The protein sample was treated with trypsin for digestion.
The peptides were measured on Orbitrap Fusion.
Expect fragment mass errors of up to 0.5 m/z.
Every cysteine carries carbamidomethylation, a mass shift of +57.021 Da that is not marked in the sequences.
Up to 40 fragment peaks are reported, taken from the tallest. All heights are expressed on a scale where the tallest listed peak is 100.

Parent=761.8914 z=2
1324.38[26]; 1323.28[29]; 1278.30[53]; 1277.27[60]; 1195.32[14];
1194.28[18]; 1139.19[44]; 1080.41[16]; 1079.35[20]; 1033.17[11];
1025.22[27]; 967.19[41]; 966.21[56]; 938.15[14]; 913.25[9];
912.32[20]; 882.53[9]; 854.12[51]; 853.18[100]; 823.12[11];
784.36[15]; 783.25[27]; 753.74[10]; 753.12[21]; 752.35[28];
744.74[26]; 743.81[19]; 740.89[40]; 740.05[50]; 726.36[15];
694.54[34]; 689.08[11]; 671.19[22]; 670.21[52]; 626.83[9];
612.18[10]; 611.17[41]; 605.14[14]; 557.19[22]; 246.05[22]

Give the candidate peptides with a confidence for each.
* AKEDLIIESYDAR [high]

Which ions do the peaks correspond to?
- y2, 246.05
- b5, 557.19
- y5, 611.17
- y5 isotope, 612.18
- b6, 670.21
- b6 isotope, 671.19
- y12 2+, 726.36
- y6, 740.05
- b7, 783.25
- b7 isotope, 784.36
- y7, 853.18
- y7 isotope, 854.12
- b8, 912.32
- b8 isotope, 913.25
- y8, 966.21
- y8 isotope, 967.19
- y9, 1079.35
- y9 isotope, 1080.41
- y10, 1194.28
- y10 isotope, 1195.32
- b11, 1277.27
- b11 isotope, 1278.30
- y11, 1323.28
- y11 isotope, 1324.38

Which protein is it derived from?
Cytochrome P450 (KP509_30G051500, A0A8T2R436), residues 366 to 378; the same sequence is also encoded elsewhere (other genes: 1).

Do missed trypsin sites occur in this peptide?
The count is 1, after K2.

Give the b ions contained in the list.
b5, b6, b7, b8 and b11.